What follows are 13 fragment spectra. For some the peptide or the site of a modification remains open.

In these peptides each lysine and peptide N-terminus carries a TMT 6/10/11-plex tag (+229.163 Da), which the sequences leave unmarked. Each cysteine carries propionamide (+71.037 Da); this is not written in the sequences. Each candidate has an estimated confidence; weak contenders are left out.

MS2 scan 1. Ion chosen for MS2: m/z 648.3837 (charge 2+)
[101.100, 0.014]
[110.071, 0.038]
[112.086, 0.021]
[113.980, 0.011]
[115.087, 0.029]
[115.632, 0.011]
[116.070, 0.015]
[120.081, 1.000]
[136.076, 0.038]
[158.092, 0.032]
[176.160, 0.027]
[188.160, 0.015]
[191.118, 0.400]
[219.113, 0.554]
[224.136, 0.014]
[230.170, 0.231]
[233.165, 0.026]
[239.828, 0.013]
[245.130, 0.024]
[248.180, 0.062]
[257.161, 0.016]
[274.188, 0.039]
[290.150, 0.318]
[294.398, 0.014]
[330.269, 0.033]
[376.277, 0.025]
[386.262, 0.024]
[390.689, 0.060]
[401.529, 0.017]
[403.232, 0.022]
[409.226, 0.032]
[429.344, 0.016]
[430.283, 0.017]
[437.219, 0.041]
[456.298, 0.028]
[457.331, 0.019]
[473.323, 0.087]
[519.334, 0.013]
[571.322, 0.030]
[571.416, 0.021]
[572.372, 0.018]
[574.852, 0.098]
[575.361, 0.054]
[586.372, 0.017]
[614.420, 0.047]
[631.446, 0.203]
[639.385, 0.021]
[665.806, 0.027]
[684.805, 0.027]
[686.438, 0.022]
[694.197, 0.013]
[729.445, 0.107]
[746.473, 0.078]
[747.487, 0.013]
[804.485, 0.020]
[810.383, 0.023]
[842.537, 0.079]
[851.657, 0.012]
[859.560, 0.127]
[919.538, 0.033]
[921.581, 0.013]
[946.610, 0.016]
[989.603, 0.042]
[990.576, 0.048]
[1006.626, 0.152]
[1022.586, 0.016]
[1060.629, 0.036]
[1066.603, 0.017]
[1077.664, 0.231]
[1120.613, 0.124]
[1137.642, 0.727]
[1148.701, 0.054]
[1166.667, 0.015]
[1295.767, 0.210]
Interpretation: unassigned

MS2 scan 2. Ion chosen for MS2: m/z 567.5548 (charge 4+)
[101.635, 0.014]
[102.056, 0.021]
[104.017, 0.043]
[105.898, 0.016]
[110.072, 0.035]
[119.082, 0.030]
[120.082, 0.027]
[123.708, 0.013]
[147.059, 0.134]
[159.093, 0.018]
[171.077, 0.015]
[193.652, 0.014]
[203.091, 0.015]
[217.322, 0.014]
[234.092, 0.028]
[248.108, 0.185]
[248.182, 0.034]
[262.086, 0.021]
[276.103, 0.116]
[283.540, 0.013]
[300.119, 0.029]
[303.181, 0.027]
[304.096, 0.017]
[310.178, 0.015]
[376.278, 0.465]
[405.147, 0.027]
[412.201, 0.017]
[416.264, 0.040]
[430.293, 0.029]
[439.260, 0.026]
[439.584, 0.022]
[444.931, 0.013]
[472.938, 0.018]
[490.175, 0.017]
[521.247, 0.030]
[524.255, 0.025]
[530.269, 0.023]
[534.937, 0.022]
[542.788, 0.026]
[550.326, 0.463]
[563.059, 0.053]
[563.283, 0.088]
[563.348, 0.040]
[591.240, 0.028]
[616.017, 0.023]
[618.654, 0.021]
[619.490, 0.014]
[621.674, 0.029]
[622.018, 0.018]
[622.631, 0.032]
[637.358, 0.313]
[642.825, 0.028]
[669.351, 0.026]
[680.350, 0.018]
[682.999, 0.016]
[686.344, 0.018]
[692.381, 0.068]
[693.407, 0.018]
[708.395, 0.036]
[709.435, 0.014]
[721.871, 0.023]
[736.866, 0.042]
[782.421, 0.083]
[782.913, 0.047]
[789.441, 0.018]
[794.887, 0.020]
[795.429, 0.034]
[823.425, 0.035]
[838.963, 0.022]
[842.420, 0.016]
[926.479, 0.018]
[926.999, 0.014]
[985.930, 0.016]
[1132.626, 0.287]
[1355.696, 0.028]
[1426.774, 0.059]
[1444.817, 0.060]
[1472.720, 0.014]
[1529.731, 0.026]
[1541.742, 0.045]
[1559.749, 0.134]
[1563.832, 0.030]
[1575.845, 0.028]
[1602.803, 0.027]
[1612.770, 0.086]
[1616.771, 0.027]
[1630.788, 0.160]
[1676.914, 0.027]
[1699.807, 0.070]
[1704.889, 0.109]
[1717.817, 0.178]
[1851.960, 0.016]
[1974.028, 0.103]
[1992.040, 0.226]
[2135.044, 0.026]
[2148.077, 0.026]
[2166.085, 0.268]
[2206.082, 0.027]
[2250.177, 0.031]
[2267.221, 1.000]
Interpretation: not identified

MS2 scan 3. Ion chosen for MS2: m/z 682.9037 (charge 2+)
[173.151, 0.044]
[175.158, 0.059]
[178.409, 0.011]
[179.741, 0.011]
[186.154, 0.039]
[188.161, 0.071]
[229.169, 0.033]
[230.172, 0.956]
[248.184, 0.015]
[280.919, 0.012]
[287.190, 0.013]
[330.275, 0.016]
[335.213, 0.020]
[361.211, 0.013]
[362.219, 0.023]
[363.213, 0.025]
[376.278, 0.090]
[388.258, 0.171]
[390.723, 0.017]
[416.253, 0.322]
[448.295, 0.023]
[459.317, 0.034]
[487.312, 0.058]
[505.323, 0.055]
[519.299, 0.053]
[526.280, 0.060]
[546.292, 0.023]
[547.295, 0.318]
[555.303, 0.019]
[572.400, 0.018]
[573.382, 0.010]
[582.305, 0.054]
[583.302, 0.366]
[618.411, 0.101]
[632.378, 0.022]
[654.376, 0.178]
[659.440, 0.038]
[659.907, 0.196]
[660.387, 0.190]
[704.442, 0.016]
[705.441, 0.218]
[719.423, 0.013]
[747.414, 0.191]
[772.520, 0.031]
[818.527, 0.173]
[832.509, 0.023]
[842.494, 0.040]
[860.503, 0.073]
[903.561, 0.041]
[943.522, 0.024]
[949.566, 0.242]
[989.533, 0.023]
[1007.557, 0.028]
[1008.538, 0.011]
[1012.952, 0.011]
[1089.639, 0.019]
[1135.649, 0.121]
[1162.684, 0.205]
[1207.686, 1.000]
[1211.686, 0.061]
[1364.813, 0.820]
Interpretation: RM[Oxidation]VDLEK - 70%
Ion assignments: whole tag (230.172); y1 (376.278); y2-H2O (487.312); y2 (505.323); y3 (618.411); b3 (632.378); b4 (747.414); y5 (832.509); b5-H2O (842.494); b5 (860.503); b6 (989.533); parent (1364.813)

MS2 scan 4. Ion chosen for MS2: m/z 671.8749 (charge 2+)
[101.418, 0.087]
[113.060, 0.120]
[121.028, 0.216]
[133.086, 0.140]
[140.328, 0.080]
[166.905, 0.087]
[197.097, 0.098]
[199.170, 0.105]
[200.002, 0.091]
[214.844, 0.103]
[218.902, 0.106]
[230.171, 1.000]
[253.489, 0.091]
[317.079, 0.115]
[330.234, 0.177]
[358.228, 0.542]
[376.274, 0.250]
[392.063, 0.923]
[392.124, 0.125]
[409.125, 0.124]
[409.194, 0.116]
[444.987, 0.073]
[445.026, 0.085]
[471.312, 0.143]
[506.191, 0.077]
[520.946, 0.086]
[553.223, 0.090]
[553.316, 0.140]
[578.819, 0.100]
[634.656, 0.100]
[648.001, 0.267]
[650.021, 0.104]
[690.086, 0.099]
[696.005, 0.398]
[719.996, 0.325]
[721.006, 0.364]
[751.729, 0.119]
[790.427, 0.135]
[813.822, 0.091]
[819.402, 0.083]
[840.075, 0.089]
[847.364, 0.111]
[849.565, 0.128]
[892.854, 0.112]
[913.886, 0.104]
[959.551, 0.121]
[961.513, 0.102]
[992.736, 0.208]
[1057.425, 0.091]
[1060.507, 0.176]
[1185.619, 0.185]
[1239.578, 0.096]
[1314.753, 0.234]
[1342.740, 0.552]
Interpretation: no confident match

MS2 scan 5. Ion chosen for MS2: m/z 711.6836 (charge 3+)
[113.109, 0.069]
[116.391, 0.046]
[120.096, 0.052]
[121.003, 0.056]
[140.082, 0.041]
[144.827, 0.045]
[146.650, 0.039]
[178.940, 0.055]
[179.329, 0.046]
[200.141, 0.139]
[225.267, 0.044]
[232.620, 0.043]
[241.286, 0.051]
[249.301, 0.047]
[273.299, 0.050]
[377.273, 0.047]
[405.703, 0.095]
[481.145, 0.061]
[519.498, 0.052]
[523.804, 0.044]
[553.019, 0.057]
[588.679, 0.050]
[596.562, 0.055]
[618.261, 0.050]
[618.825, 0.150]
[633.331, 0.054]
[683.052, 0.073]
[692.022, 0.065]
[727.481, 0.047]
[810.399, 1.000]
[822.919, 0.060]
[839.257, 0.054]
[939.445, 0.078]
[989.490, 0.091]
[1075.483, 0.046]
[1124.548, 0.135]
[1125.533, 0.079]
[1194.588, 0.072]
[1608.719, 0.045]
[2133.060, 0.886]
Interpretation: no reliable match

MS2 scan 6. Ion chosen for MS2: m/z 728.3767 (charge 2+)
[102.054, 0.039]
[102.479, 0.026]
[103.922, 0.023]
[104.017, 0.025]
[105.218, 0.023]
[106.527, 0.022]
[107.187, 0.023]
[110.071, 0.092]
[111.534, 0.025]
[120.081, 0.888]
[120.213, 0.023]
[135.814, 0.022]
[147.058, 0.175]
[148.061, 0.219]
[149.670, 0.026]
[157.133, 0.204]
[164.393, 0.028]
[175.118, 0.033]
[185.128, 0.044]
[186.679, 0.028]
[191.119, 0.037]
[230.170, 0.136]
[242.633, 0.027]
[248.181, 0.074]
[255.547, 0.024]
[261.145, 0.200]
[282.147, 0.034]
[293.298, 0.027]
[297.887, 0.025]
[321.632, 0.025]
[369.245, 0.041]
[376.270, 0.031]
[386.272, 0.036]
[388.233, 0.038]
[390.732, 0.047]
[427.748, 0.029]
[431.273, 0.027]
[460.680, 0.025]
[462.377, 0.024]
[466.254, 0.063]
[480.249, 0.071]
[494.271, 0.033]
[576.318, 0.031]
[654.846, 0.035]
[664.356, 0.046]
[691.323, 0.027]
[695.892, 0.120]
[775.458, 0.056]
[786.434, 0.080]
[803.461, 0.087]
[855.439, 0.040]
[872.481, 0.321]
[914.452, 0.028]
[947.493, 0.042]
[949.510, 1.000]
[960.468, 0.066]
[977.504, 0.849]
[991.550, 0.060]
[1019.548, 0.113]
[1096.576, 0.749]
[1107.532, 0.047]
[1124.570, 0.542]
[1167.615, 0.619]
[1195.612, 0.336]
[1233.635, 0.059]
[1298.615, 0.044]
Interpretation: RVSSGSCFALE - 70%
Ion assignments: Imm-E (102.054); Imm-F (120.081); y1 (148.061); AL-CO internal (157.133); AL internal (185.128); whole tag (230.170); y2 (261.145); b1 (386.272); b7-H2O^2 (480.249); b10^2 (654.846); a6 (775.458); b6-NH3 (786.434); b6 (803.461); a7 (949.510); b7 (977.504); a8 (1096.576); b8 (1124.570); a9 (1167.615); b9 (1195.612)

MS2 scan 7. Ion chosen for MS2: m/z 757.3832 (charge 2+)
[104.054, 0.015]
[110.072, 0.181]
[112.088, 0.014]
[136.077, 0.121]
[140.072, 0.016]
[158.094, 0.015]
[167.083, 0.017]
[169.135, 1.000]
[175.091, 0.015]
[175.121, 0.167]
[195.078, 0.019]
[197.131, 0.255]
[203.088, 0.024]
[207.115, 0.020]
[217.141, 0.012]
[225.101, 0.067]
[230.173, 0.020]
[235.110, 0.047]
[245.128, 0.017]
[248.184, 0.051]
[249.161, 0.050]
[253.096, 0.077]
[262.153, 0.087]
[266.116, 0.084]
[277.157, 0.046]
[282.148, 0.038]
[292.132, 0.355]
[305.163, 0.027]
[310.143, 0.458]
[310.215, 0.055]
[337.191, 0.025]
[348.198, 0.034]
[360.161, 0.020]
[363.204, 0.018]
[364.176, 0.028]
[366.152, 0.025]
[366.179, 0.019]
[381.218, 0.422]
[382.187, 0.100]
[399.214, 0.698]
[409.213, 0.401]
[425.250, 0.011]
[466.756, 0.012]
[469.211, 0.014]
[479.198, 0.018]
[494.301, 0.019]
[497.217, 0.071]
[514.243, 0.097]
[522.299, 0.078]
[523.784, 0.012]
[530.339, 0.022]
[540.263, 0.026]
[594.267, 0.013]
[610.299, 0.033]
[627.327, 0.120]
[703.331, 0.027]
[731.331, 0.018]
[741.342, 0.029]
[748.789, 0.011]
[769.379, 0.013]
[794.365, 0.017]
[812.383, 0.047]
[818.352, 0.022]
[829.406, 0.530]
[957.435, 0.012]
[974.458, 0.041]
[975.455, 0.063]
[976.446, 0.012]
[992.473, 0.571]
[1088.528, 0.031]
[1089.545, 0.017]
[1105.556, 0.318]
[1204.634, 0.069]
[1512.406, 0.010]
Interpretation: no reliable match

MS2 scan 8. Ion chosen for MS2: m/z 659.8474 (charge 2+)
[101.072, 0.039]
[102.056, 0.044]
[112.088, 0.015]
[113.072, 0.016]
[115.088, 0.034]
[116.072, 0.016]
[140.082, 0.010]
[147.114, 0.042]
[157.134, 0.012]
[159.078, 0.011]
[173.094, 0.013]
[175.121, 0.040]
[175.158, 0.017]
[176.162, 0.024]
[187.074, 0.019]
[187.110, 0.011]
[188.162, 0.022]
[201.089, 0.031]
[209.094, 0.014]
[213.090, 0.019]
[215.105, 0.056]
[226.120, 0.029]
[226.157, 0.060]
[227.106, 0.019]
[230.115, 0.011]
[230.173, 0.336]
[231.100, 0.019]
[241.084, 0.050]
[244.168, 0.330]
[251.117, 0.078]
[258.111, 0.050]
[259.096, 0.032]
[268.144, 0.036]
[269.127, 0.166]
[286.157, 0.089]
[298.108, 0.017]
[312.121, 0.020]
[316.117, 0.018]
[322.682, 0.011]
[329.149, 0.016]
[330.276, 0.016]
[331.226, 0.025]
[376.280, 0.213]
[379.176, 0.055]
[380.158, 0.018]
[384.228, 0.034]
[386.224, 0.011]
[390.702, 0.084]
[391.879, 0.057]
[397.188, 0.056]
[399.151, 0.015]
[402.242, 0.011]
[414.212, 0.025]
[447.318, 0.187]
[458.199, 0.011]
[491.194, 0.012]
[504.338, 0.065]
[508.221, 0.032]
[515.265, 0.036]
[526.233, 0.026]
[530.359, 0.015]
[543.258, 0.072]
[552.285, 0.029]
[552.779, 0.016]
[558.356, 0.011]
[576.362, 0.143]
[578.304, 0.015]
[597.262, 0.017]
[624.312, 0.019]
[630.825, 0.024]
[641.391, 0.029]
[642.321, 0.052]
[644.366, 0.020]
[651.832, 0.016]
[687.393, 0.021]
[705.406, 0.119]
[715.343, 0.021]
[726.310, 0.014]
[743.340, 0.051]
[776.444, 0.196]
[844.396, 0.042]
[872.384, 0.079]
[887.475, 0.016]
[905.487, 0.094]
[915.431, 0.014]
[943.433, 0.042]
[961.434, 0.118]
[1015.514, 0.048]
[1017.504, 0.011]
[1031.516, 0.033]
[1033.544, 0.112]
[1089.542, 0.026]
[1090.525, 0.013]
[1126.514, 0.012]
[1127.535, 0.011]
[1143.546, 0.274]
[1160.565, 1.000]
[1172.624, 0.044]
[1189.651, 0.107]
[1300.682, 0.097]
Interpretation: unassigned

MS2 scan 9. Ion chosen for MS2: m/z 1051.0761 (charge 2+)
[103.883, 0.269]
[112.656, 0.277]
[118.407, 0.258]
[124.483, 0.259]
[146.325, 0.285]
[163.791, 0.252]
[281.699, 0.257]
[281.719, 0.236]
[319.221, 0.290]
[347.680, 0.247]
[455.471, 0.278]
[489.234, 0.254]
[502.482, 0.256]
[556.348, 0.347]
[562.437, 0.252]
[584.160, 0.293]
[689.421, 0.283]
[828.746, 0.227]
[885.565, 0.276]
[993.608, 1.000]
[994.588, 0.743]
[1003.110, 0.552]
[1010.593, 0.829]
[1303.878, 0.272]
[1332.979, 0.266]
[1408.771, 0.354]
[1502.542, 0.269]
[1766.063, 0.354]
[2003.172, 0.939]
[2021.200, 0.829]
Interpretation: unidentified

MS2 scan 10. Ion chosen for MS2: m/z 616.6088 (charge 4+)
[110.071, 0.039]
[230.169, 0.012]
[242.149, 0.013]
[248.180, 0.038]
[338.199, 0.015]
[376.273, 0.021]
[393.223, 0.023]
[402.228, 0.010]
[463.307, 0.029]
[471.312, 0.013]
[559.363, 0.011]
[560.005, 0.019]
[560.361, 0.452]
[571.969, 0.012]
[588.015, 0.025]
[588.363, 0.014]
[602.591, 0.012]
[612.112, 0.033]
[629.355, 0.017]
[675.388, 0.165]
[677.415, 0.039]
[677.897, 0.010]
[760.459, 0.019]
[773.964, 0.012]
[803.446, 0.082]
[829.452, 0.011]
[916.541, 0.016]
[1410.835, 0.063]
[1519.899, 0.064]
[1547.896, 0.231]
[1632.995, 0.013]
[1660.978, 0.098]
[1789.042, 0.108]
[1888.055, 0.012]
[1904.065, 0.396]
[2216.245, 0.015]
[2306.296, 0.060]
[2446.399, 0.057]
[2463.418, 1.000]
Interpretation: WGPFQPKFTIQNANK - 40%
Ion assignments: whole tag (230.169); y4^2 (338.199); y1 (376.273); y5^2 (402.228); parent-H2O^4 (612.112); y4 (675.388); y5 (803.446); y6 (916.541); b9 (1547.896); b10 (1660.978); b11 (1789.042)

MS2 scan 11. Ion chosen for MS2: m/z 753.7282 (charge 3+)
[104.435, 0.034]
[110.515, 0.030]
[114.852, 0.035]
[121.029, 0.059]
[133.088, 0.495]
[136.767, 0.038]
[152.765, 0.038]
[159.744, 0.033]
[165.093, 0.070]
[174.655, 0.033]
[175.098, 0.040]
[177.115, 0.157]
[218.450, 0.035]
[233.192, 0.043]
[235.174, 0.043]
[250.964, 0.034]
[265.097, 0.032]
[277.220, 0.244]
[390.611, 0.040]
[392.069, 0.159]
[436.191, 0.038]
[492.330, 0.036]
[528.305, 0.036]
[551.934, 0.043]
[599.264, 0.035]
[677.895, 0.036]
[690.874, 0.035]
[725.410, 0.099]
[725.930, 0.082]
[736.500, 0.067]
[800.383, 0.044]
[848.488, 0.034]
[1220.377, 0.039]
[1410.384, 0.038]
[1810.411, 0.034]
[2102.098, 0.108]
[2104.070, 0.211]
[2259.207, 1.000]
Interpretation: no peptide assigned

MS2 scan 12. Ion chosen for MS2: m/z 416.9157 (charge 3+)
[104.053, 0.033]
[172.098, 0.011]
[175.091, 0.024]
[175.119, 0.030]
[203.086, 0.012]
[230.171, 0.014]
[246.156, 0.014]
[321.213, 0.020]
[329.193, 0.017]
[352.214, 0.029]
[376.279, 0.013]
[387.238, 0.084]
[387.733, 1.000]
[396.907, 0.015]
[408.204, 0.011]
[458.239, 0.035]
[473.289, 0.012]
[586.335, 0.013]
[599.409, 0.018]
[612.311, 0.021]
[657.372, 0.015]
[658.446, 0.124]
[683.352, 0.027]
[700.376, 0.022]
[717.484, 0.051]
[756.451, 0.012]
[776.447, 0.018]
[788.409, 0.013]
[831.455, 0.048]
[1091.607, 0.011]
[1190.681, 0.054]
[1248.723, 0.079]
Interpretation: no confident match

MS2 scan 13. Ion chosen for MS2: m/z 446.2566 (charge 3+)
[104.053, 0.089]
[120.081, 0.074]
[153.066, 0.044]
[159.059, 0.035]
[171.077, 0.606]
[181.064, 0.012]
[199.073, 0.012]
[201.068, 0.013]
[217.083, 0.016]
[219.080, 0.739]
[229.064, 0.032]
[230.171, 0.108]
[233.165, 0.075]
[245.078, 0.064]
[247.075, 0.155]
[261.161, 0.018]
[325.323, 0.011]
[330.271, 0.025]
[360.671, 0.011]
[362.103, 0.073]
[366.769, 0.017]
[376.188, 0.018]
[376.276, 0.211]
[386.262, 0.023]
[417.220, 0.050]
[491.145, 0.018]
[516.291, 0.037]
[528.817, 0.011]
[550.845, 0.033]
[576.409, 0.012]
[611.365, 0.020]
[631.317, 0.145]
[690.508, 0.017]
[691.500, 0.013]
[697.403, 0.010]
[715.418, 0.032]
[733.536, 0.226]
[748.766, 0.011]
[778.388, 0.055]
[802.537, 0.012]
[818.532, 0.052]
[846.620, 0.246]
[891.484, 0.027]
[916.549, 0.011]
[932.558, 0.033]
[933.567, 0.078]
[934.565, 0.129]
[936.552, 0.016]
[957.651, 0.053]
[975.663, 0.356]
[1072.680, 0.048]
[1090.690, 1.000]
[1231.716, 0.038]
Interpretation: unknown

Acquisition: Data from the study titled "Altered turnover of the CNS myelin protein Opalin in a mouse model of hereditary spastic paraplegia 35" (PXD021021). Species: Mus musculus. Protease for the digest: trypsin. The spectra were recorded on LTQ Orbitrap Velos. The peak lists were processed by MaxQuant, which moves fragments of known charge to their 1+ m/z.